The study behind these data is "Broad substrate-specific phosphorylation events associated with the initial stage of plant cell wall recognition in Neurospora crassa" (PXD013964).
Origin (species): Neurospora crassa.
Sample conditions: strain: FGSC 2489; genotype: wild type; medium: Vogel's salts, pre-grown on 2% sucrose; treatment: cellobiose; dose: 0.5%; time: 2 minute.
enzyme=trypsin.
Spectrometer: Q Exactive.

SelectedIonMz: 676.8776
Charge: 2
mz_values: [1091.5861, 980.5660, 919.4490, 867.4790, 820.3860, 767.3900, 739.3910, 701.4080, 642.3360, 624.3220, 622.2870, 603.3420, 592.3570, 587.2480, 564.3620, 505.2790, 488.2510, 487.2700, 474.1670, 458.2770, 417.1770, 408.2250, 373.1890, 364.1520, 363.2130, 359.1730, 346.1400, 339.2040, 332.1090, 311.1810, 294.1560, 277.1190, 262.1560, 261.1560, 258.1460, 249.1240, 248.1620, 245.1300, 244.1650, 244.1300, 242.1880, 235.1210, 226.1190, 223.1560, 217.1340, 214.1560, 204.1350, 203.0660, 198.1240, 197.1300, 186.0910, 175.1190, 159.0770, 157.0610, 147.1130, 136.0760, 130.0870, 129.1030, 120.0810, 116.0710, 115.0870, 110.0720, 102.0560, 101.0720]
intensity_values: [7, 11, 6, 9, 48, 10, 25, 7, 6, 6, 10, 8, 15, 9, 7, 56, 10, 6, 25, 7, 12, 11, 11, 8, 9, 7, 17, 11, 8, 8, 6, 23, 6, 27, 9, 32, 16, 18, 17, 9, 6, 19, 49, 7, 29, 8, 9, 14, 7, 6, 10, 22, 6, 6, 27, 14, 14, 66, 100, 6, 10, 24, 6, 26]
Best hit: FPQIKPHPFNK, 99%
Molecular formula: C66H97N17O14 | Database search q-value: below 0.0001 | Organism: Neurospora crassa | Observed mass: 1351.741 Da
Fragment assignments:
- 101.0720: immonium Q
- 110.0720: immonium H
- 120.0810: immonium F
- 129.1030: y1-H2O
- 130.0870: y1-NH3
- 147.1130: y1
- 217.1340: a2
- 244.1300: y2-NH3
- 245.1300: b2
- 261.1560: y2
- 339.2040: PQI internal
- 359.1730: PFN internal
- 363.2130: KPH internal
- 373.1890: b3
- 408.2250: y3
- 487.2700: y4-H2O
- 488.2510: y4-NH3
- 505.2790: y4
- 603.3420: y10^2+
- 642.3360: y5
- 701.4080: PQIKPH internal
- 739.3910: y6
- 867.4790: y7
- 980.5660: y8
- 1091.5861: y9-NH3